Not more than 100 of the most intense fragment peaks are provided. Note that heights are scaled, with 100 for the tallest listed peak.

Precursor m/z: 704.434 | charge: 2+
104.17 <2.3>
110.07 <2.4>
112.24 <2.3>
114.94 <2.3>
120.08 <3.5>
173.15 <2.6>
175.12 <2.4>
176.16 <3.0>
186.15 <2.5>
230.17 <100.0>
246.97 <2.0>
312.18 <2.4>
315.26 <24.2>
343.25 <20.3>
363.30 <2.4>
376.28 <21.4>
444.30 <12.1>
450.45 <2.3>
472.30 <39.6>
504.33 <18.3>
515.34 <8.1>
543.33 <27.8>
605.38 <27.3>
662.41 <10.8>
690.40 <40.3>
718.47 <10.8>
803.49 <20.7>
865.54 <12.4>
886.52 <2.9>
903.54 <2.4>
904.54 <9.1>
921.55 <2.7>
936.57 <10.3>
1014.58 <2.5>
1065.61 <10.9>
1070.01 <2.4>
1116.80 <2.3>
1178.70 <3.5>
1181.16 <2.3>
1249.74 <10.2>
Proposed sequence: (tmt)-LEAFLTQK(tmt)
Est. probability: 99%
Formula: C60[13C]8H112N12[15N]2O17
Share of listed intensity explained: 89%
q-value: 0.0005
Measured neutral mass: 1406.853 Da
Order not shown by the fragments: none
Labelled peaks: 230.17 whole tag, 690.40 b4, 472.30 b2, 543.33 b3, 605.38 y3, 315.26 a1, 376.28 y1, 803.49 b5, 343.25 b1, 504.33 y2, 865.54 y5, 444.30 a2, 1065.61 y7, 718.47 y4, 662.41 a4, 936.57 y6, 904.54 b6, 515.34 a3, 120.08 imm(F), 886.52 b6-H2O, 1014.58 b7-H2O

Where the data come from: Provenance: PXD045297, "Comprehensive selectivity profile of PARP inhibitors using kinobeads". Species sampled: Homo sapiens. The peptides result from digestion with trypsin.